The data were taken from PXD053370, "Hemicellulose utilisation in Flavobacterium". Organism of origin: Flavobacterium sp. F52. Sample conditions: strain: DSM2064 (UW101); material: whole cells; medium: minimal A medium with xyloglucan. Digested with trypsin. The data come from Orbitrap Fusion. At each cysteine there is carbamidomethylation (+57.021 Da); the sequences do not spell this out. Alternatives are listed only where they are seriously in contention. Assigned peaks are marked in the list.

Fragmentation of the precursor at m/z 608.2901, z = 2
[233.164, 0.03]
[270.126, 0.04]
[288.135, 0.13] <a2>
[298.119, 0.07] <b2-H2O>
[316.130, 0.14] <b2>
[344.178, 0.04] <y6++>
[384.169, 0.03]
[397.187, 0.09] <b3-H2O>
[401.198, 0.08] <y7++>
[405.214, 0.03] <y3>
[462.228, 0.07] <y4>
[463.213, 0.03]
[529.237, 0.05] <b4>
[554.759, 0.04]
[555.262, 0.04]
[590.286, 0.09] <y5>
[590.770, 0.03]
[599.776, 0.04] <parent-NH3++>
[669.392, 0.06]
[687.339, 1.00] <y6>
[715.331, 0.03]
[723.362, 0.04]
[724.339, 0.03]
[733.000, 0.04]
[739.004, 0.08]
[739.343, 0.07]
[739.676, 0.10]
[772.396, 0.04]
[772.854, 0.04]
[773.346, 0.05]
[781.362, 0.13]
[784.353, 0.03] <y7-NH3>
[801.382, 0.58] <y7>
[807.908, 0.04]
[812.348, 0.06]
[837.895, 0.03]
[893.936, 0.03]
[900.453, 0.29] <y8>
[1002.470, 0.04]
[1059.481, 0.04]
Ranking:
1) EWVNPQGETR 0.99
PTMs: none; Calculated mass: 1214.5680 Da; Error: -1.9 ppm; Bonds covered: 6 of 9; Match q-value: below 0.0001; Observed mass: 1214.566 Da; Order taken from the database: E1-W2, E8-R10